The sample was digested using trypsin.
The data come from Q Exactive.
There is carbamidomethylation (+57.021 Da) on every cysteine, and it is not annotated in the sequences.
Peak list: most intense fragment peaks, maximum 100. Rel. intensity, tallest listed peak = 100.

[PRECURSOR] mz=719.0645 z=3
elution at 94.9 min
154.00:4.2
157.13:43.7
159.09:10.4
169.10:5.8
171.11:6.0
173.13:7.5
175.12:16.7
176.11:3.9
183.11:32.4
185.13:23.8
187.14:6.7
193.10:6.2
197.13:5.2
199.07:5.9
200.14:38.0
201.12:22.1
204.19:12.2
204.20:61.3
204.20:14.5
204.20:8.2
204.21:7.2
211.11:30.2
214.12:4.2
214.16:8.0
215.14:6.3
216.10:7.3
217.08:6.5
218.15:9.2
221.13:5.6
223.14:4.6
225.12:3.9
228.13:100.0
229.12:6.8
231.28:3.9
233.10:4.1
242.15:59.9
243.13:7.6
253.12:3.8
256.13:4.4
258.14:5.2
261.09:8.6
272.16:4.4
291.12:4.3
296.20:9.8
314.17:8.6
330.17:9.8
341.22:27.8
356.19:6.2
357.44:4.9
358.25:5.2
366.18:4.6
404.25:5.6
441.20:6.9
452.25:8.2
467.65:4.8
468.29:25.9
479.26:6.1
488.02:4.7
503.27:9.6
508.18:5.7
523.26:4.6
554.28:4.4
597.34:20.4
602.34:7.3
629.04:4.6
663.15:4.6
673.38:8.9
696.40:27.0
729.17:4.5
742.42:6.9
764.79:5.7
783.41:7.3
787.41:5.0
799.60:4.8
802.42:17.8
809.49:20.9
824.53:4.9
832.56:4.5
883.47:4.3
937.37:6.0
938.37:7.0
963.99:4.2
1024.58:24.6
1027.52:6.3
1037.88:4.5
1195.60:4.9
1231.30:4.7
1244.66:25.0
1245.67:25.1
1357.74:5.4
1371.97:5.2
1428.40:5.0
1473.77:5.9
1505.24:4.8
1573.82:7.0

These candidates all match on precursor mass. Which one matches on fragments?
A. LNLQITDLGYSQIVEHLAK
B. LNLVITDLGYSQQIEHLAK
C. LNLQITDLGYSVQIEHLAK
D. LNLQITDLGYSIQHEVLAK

LNLQITDLGYSQIVEHLAK, listed as A.

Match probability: 99%
Peak identities:
218.15,y2
468.29,y4
597.34,y5
696.40,y6
809.49,y7
1024.58,y9
1244.66,y11
1357.74,y12
1573.82,y14
787.41,y14++
228.13,b2
341.22,b3
201.12,y2-NH3
211.11,b2-NH3
452.25,b4-NH3
200.14,a2
330.17,internal ITD
356.19,internal NLQ
366.18,internal VEH
479.26,internal IVEH
1245.67,y11 M+1